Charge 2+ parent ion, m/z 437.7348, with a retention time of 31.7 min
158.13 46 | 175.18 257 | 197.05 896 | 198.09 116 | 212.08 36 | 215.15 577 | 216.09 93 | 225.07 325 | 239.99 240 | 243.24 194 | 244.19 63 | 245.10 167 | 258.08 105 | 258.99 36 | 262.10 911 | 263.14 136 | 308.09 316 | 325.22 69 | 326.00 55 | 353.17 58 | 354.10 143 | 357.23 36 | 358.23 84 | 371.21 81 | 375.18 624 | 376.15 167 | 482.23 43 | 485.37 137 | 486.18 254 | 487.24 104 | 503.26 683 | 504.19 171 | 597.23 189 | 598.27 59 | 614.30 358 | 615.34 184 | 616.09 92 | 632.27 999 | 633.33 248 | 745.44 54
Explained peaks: 175.18 (y1 +R) | 262.10 (y2 +S) | 375.18 (y3 +I) | 503.26 (y4 +Q) | 632.27 (y5 +E) | 745.44 (y6 +L) | 158.13 (y1-17) | 245.10 (y2-17) | 357.23 (y3-18) | 358.23 (y3-17) | 225.07 (b2-18) | 354.10 (b3-18) | 482.23 (b4-18) | 215.15 (a2) | 243.24 (b2 or y4-18^2+) | 376.15 (y3 isotope) | 504.19 (y4 isotope) | 633.33 (y5 isotope)
Candidates:
1. ELEQISR, 0.99
Modified residues: none | Molecular formula: C36H63N11O14 | Theoretical neutral mass: 873.4556 Da | Share of listed intensity explained: 61% | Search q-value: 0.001 | Source protein: Glutamate dehydrogenase (gluD, D6GU59) | Location: 120-126 | Organism: Filifactor alocis | Neutral mass: 873.455 Da

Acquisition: The sample is from Filifactor alocis. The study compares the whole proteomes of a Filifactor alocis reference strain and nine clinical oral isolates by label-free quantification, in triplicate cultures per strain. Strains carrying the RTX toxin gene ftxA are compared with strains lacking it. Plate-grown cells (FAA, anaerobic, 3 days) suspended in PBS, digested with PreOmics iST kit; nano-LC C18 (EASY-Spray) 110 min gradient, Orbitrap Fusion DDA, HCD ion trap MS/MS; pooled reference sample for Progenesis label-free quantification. Conditions of this sample: material: cells; medium: fastidious anaerobe agar; time: 3 days; extract: tryptic digest (PreOmics iST). Digested with trypsin. Fragmentation by HCD; spectra measured on Orbitrap Fusion. Fragments were measured at unit resolution, so match them within 0.5 m/z.